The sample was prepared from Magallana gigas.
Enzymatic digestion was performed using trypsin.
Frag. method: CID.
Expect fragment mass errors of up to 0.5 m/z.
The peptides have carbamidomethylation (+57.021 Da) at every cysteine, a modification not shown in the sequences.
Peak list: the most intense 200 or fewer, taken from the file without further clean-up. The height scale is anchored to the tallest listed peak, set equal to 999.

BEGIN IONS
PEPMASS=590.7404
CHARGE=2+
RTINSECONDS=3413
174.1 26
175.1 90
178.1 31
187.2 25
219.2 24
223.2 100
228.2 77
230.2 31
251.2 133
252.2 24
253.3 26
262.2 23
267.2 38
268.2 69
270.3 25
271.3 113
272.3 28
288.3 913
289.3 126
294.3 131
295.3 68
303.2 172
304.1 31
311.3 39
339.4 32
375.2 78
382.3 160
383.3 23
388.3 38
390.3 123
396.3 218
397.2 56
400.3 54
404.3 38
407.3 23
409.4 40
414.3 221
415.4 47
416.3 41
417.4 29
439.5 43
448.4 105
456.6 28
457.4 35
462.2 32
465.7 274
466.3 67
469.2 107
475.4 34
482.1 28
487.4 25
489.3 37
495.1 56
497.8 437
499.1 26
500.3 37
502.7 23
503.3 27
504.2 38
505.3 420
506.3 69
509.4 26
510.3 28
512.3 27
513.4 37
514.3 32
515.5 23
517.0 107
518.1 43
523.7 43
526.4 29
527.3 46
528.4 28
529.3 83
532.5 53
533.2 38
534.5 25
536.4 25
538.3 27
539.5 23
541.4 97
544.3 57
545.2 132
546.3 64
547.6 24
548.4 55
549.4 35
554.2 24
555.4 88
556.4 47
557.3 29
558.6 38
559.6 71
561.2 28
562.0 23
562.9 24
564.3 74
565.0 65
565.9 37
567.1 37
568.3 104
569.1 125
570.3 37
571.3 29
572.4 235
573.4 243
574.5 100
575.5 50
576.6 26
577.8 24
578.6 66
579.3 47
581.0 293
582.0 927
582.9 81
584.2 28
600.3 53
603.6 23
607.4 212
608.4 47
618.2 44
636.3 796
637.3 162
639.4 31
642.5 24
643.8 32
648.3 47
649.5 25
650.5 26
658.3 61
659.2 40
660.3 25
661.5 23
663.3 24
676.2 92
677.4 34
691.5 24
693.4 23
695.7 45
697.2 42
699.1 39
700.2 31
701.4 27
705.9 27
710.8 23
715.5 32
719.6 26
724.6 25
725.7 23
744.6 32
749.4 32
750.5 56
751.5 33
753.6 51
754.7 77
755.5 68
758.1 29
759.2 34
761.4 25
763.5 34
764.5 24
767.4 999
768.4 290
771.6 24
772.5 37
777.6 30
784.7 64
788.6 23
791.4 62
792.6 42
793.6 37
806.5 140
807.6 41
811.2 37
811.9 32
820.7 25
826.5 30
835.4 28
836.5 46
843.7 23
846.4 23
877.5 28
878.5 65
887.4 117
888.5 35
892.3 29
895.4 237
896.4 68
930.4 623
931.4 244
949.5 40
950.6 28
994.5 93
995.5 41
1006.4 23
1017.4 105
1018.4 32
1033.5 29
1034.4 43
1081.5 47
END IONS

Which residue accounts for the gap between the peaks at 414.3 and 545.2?
The two peaks differ by 130.9; this matches methionine (M), residue mass 131.0.

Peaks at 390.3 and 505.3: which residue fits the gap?
Measured gap 115.0 versus residue mass 115.0: a match to aspartate (D).

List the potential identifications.
YSYMMDTNR [very strong]

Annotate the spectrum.
175.1 y1, 223.2 a2, 251.2 b2, 271.3 y2-H2O, 390.3 y3, 396.3 b3-H2O, 397.2 b3-H2O M+1, 414.3 b3, 415.4 b3 M+1, 465.7 y7++, 505.3 y4, 506.3 y4 M+1, 545.2 b4, 546.3 b4 M+1, 582.0 parent-H2O++, 636.3 y5, 637.3 y5 M+1, 658.3 b5-H2O, 676.2 b5, 677.4 b5 M+1, 749.4 y6-H2O, 767.4 y6, 768.4 y6 M+1, 892.3 b7, 930.4 y7, 931.4 y7 M+1, 1006.4 b8, 1017.4 y8, 1018.4 y8 M+1

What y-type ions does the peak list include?
y1, y3, y4, y5, y6, y7 and y8.

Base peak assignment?
mz=767.4; ion=y6; description=the last 6 residues (MMDTNR), charge 1+

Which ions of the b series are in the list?
b2, b3, b4, b5, b7 and b8.

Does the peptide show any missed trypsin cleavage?
Missed cleavages: none.